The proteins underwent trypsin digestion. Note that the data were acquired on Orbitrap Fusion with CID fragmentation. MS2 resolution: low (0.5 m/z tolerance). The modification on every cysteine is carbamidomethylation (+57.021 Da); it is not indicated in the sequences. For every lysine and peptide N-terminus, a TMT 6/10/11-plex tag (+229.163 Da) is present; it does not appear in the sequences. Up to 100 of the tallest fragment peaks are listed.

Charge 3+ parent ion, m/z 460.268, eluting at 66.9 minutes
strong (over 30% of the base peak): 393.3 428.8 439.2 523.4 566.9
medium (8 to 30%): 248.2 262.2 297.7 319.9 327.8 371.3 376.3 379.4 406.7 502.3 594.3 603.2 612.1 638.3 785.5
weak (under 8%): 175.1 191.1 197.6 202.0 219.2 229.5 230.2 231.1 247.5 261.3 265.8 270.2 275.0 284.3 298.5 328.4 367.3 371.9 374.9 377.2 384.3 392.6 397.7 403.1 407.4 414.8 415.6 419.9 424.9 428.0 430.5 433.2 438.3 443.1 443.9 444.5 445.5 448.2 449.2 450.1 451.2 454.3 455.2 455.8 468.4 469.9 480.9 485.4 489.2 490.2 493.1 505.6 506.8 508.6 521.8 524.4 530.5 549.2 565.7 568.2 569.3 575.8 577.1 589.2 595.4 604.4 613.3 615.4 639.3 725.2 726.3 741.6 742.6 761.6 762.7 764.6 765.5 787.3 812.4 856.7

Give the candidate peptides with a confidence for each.
HTVAFAM(ox)K
Confidence: high
Could also be: none

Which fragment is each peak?
262.2 -> y2(2+); 297.7 -> y3(2+); 319.9 -> b4(2+); 367.3 -> b1; 371.3 -> y4(2+); 376.3 -> y1; 377.2 -> y1 isotope; 393.3 -> b5(2+); 406.7 -> y5(2+); 428.8 -> b6(2+); 502.3 -> b7(2+); 523.4 -> y2; 524.4 -> y2 isotope; 594.3 -> y3; 595.4 -> y3 isotope; 638.3 -> b4; 639.3 -> b4 isotope; 785.5 -> b5

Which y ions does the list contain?
y1, y2, y3, y4 and y5.

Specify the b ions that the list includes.
b1, b4, b5, b6 and b7.